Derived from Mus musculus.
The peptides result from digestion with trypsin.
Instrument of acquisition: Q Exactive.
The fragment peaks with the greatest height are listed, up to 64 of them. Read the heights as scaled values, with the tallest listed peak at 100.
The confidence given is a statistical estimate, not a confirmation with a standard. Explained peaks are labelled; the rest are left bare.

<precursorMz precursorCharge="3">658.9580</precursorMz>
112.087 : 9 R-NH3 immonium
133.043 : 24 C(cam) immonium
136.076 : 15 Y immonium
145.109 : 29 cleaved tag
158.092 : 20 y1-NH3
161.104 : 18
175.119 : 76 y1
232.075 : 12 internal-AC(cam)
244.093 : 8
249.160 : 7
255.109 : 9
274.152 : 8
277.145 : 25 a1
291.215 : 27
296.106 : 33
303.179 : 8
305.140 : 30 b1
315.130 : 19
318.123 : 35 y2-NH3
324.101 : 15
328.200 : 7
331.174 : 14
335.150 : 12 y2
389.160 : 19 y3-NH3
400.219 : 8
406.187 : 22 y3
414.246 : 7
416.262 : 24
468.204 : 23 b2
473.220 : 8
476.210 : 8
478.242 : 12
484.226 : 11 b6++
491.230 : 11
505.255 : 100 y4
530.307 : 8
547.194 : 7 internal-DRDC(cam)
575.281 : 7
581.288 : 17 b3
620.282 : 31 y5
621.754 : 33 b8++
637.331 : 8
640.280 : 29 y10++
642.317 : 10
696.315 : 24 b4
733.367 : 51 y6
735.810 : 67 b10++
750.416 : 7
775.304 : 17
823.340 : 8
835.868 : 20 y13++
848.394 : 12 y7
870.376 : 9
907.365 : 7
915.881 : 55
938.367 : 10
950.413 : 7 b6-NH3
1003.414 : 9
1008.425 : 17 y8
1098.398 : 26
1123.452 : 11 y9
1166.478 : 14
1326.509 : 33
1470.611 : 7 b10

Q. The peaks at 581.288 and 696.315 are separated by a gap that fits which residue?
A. That is a gap of 115.027, so it matches aspartate (D) (residue mass 115.027).

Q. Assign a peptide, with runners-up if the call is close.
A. (itraq4)-C(cam)YIDRDC(cam)DLDVAC(cam)R
Estimated confidence: 99%
Could also be: nothing close

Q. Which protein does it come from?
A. Aldehyde dehydrogenase family 3 member A2 (Aldh3a2, P47740), residues 214 to 227 (shared; other genes: 2).

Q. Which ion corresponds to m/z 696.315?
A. The annotation at m/z 696.315 is b4, which stands for the first 4 residues (CYID), charge 1+.

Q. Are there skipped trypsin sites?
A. After R5; 1 in total.

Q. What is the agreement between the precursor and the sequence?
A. Theoretical m/z = 658.9578, thus error = +0.3 ppm.